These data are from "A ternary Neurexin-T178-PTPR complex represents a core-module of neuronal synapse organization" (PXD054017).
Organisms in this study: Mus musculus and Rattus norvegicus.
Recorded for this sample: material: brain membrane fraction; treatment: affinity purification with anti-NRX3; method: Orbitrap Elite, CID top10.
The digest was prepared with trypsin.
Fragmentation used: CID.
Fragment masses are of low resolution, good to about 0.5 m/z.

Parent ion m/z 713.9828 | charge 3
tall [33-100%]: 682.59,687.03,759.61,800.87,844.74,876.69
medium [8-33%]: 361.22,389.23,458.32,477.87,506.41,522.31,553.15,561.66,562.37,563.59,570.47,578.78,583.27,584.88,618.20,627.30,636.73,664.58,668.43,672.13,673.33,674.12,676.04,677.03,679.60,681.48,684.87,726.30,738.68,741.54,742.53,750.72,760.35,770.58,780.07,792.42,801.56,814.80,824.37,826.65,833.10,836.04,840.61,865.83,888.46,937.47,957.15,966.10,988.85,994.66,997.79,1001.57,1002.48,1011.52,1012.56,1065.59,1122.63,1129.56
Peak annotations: 759.61 -> y(13)^2, 876.69 -> y(15)^2, 583.27 -> y(5), 1011.52 -> y(9), 1001.57 -> b(9), 840.61 -> y(7), 833.10 -> y(14)^2, 1129.56 -> b(10), 888.46 -> b(8), 1012.56 -> y(9) M+1, 997.79 -> b(18)^2, 458.32 -> b(5)-H2O, 506.41 -> y(9)^2, 760.35 -> b(7), 570.47 -> y(10)^2, 389.23 -> b(4), 584.88 -> y(15)^3 or b(11)-H2O^2, 1002.48 -> b(9) M+1
Peptide matches: {"[Gln->pyro-Glu]-QGGYSM[Oxidation]HQLQGNKEYGSEK": "99%"}
Formula: C90H134N26O33S
Matched intensity: 33%
Bonds covered: 10 of 18
Precursor neutral mass: 2138.927 Da